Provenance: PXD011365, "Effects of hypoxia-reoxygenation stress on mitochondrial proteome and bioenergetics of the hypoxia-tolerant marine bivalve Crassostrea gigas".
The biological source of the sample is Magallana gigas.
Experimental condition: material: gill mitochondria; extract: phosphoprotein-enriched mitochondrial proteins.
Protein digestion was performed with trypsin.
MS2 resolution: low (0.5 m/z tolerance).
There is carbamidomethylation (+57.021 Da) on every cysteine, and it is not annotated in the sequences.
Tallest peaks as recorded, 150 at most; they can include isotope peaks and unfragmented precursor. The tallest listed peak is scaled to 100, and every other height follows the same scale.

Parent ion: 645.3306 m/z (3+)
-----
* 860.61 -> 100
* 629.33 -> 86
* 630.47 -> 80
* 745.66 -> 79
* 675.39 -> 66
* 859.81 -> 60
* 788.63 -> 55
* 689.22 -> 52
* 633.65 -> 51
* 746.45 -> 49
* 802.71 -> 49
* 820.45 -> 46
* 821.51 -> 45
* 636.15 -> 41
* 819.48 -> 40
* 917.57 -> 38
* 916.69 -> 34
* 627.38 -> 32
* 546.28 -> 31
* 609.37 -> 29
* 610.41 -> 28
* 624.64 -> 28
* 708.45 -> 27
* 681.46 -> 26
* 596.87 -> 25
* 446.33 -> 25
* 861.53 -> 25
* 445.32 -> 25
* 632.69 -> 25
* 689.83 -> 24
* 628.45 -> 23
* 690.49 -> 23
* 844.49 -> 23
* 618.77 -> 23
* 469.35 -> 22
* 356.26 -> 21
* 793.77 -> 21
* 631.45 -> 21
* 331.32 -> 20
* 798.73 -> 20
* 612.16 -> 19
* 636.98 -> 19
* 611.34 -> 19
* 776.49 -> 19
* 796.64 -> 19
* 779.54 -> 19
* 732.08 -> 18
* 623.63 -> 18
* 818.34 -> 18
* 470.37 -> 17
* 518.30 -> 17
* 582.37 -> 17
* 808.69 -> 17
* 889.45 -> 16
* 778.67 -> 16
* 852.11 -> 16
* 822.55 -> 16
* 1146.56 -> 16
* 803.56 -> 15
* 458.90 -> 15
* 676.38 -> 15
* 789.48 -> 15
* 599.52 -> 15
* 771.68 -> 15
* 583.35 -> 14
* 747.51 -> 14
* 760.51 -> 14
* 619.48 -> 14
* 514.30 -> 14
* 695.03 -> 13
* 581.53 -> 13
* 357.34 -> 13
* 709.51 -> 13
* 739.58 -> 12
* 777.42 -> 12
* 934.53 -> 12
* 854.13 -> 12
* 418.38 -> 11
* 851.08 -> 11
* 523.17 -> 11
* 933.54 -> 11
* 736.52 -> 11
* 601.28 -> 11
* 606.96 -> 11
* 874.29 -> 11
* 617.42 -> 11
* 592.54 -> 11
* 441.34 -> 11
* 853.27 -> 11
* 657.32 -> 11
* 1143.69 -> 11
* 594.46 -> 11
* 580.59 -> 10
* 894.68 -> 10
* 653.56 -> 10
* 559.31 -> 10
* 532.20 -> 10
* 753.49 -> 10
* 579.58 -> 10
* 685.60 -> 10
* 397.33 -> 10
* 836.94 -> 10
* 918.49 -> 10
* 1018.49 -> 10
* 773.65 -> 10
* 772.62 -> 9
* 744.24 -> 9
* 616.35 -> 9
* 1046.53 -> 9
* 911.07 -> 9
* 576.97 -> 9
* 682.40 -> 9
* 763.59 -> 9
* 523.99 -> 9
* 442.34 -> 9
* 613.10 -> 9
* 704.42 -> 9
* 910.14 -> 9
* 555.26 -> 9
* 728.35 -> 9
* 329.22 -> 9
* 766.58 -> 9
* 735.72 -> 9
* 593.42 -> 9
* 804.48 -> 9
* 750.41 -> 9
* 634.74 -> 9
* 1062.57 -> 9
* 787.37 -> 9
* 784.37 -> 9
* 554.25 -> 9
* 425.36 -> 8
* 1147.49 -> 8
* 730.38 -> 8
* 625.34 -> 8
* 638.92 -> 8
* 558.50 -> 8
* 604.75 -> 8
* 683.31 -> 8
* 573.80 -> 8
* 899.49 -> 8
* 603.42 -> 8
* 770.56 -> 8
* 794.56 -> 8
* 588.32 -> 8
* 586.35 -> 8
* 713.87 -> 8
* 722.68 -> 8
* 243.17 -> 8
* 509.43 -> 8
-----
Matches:
1) ITEEGVFLEQLETNPSK, 0.99
Modified residues: none; Precursor mass error: +1.0 ppm; Cleavages seen: 13 of 16; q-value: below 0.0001
Ions assigned:
ion	m/z
y15++	860.61
b6	629.33
b13++	745.66
y6	675.39
y7	788.63
b14++	802.71
y8	916.69
y5	546.28
y4 or b8++	445.32
y3	331.32
b7	776.49
b8	889.45
b10	1146.56
y8++	458.90
y6 iso1	676.38
y7 iso1	789.48
b12++	695.03
b15++	851.08
b16++	894.68
y11++	653.56
b9	1018.49
y16++	911.07
b10 iso1	1147.49
y7-H2O	770.56
y13-H2O++	722.68